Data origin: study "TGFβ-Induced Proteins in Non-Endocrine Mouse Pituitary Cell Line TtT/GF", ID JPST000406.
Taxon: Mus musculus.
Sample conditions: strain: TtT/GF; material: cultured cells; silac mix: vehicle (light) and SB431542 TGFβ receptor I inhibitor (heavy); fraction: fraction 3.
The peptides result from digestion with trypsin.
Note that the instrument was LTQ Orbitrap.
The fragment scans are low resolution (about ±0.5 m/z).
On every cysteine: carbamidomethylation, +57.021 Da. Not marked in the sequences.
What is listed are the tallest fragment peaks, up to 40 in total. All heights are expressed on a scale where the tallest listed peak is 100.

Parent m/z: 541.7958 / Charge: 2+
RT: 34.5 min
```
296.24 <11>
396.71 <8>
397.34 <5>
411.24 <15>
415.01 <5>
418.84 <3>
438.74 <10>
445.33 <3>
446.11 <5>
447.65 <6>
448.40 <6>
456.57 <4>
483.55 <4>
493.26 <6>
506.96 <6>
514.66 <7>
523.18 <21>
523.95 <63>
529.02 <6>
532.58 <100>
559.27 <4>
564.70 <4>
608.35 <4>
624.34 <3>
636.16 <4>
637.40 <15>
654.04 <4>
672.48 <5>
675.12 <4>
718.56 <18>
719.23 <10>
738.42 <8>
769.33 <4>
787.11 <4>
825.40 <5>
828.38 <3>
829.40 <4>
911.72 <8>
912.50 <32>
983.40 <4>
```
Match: VASSTLLDDR(+6.02)
Assignment confidence: 0.99
Also possible: nothing close
Chemical formula: C38[13C]6H77N13O18
Calculated mass: 1081.5711 Da
Precursor mass error: +5.5 ppm
Share of listed intensity explained: 45%
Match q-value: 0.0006
Taxon: Mus musculus
Explained peaks:
```
296.24 <11> y2
396.71 <8> n/a
397.34 <5> n/a
411.24 <15> y3
415.01 <5> n/a
418.84 <3> n/a
438.74 <10> n/a
445.33 <3> n/a
446.11 <5> b5
447.65 <6> n/a
448.40 <6> n/a
456.57 <4> n/a
483.55 <4> n/a
493.26 <6> n/a
506.96 <6> n/a
514.66 <7> n/a
523.18 <21> n/a
523.95 <63> n/a
529.02 <6> n/a
532.58 <100> precursor-H2O++
559.27 <4> b6
564.70 <4> n/a
608.35 <4> n/a
624.34 <3> n/a
636.16 <4> n/a
637.40 <15> y5
654.04 <4> n/a
672.48 <5> b7
675.12 <4> n/a
718.56 <18> n/a
719.23 <10> n/a
738.42 <8> y6
769.33 <4> n/a
787.11 <4> n/a
825.40 <5> y7
828.38 <3> n/a
829.40 <4> n/a
911.72 <8> n/a
912.50 <32> y8
983.40 <4> n/a
```